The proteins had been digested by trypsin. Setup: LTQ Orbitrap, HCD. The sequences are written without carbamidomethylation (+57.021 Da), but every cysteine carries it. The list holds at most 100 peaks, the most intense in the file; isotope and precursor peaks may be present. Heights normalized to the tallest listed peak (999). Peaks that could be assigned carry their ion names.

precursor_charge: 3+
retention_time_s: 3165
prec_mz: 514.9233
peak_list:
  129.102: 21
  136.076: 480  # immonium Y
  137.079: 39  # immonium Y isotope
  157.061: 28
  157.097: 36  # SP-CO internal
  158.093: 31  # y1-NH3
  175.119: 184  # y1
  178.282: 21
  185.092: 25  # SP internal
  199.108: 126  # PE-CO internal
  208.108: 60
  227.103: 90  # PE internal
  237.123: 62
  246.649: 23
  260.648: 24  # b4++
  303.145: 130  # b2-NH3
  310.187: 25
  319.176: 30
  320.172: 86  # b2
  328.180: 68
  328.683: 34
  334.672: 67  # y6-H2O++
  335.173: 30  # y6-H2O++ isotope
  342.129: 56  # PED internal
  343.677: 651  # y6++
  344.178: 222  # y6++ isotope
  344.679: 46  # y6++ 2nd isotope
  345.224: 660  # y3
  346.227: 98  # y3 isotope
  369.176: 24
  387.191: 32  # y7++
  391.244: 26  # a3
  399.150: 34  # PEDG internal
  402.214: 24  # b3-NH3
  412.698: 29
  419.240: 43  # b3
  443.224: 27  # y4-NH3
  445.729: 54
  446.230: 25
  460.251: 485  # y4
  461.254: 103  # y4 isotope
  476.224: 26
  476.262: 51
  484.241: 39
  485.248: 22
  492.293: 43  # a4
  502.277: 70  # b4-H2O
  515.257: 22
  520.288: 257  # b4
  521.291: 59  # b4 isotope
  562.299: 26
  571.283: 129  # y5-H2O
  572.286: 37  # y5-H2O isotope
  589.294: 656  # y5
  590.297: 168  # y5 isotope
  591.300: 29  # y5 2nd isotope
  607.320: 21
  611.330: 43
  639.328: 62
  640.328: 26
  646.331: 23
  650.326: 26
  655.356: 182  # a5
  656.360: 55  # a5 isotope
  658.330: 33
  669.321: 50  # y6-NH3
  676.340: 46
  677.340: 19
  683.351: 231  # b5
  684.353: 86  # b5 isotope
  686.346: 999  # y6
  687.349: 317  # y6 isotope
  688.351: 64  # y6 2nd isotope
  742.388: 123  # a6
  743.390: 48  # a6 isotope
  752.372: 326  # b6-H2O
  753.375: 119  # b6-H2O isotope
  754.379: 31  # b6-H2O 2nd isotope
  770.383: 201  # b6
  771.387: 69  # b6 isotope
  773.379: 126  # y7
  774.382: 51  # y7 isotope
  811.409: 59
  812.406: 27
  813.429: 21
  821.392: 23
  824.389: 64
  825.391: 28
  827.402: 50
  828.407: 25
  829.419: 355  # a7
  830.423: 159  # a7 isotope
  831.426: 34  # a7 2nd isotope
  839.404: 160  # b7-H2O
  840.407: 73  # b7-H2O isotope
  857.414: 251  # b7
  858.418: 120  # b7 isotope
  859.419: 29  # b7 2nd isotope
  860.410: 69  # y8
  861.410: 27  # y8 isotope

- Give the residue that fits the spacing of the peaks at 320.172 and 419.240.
  The difference is 99.068, which corresponds to valine (V), residue mass 99.068.

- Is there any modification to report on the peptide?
  None.

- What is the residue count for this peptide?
  A total of 13 residues.

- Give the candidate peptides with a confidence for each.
  YRVTYSSPEDGIR
Reliability: 99%
Close rivals: nothing close

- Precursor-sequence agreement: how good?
  m/z (calc) = 514.9231; error = +0.4 ppm.

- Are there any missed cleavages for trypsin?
  1 altogether: after R2.

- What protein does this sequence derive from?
  Fibronectin (Fn1, P11276), residues 1752 to 1764; number of other genes with the same peptide: 1.